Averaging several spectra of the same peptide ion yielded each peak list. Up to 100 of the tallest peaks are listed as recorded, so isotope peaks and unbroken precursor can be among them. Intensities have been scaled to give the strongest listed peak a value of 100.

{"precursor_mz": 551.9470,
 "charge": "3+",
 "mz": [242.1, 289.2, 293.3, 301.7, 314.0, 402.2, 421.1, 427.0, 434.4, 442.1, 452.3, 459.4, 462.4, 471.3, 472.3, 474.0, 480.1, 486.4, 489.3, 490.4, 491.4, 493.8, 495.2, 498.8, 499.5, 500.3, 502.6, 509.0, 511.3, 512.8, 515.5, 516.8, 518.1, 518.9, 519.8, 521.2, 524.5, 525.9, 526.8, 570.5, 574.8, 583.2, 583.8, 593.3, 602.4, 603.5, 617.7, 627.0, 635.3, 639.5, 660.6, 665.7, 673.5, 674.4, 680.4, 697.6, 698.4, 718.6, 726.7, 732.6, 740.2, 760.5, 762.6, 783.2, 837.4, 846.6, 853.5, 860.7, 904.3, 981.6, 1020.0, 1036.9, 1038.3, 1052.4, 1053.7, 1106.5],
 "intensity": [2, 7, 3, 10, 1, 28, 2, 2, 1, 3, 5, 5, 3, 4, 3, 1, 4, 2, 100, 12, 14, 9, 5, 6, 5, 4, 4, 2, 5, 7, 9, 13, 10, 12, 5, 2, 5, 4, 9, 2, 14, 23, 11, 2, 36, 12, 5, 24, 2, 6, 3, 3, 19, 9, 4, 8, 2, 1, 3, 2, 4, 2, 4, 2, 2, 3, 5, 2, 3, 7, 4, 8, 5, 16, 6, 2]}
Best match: LKYENM(ox)DAALSINR
ID confidence: very strong, 99%
Competing matches: none found
Bonds covered: 5 of 13 | Taxon: Schizosaccharomyces pombe | Residues whose order the peaks leave open: L1-A8, N13-R14
Peak assignments: 289.2 y2; 402.2 y3; 489.3 y4; 602.4 y5; 301.7 y5++; 673.5 y6; 981.6 b8; 491.4 b8++; 1052.4 b9; 526.8 b9++; 583.2 b10++; 627.0 b11++; 471.3 y4-H2O; 490.4 y4 isotope; 603.5 y5 isotope; 674.4 y6 isotope

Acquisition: The sample was taken from Schizosaccharomyces pombe. Precursors were fragmented using CID. Fragment masses are of low resolution, good to about 0.5 m/z.